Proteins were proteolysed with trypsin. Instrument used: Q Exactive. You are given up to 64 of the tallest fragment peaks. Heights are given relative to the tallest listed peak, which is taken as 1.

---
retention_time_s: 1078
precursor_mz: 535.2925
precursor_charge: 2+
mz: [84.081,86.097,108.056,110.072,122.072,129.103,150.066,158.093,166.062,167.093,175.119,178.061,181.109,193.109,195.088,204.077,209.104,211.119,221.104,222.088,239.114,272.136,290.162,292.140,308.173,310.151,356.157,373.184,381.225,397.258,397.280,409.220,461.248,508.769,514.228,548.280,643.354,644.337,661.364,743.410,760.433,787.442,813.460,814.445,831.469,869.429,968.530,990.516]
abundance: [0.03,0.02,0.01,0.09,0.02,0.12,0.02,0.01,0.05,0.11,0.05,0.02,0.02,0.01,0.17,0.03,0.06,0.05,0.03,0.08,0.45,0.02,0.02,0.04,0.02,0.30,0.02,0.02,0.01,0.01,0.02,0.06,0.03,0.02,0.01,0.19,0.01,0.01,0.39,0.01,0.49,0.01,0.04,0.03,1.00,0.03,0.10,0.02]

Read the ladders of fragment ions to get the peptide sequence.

Neutral mass 1068.570 Da (precursor m/z 535.2925, 2+).

y series (read from the C-terminus; start 19.018, water plus a proton):
y1 175.119: +156.101 = R
y? 461.248: +286.129 = a stretch of undetermined residues
y? 548.280: +87.032 = S
y? 661.364: +113.084 = L/I
y? 760.433: +99.069 = V
y? 831.469: +71.036 = A
y? 968.530: +137.061 = H
From the final y ion to the full peptide (MH+): 101.05 = T

b ions, from the N-terminus, starting at a proton (1.007):
b2 239.114: +238.107 = a gap that could be H + T
b3 310.151: +71.037 = A
b4 409.220: +99.069 = V

Reading, N- to C-terminus: THAVLS[gap 286.129]R (unresolved stretches are given as masses). Any L could be I.

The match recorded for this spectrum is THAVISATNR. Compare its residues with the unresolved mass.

286.129: ATN, 286.128 by calculation
Calculated mass 1068.568 Da; observed 1068.570 Da.

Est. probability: 99%
Peak identities: {"175.119": "y1+ +R", "461.248": "y4+ +ATN", "548.280": "y5+ +S", "661.364": "y6+ +I", "760.433": "y7+ +V", "831.469": "y8+ +A", "968.530": "y9+ +H", "239.114": "b2+ +TH", "310.151": "b3+ +A", "409.220": "b4+ +V", "158.093": "y1-NH3+", "272.136": "y2-NH3+", "373.184": "y3-NH3+", "643.354": "y6-H2O+", "644.337": "y6-NH3+", "743.410": "y7-NH3+", "813.460": "y8-H2O+", "814.445": "y8-NH3+", "221.104": "b2-H2O+", "292.140": "b3-H2O+", "211.119": "a2+", "381.225": "a4+", "181.109": "HA-CO internal", "209.104": "HA internal", "308.173": "HAV internal", "86.097": "L/I immonium", "110.072": "H immonium"}